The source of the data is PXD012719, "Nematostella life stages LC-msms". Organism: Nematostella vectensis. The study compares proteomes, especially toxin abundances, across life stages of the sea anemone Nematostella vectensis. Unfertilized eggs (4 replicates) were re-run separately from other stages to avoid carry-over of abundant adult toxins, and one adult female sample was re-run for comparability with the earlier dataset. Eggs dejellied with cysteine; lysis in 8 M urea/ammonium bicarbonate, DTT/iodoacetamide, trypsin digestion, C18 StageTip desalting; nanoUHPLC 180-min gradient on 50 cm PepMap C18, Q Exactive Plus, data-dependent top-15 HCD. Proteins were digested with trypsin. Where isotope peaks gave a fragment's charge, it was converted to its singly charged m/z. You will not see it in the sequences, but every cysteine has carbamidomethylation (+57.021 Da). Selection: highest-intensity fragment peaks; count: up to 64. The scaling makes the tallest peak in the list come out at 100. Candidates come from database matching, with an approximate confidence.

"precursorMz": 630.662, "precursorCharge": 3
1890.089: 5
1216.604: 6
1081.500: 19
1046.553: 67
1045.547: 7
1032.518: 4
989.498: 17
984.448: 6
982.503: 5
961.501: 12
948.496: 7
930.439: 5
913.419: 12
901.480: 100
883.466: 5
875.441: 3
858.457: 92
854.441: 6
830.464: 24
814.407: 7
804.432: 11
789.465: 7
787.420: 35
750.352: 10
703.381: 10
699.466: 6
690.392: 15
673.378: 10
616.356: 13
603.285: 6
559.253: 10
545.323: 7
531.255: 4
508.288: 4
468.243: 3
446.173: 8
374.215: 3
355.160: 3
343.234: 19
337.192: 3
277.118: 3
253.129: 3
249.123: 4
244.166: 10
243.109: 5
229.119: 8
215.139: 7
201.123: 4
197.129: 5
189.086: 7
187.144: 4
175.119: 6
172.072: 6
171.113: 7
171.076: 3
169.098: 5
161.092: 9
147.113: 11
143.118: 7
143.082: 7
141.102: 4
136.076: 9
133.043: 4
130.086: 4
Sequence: RFLGAAGNAMPTSCIPVK, probability 99%
Modified residues: only the fixed ones
Elemental formula: C82H136N24O23S2
Cleavages seen: 10 of 17
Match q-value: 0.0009
Protein match: UMOD/GP2/OIT3-like D8C domain-containing protein (NEMVEDRAFT_v1g239786, A7RPI5)
Taxon: Nematostella vectensis
Termini: one end was not made by the enzyme
Residues the ladder does not order: R1-A5, S13-I15, P16-V17
Annotation: 130.086: y1-17, 133.043: immonium C(cam), 143.082: int AA, 143.118: int LG-28, 147.113: y1, 161.092: int TS-28, 171.076: int TS-18, 171.113: int LG, 172.072: int GN, 189.086: int TS, 197.129: int PV, 243.109: int AGN, 337.192: b7^2+, 343.234: y3, 446.173: int PTSC, 545.323: b5, 559.253: int PTSCI, 616.356: b6, 673.378: b7, 703.381: y6, 787.420: b8, 804.432: y7, 830.464: a9, 858.457: b9, 883.466: y8-18, 901.480: y8, 961.501: a10, 989.498: b10, 1032.518: y9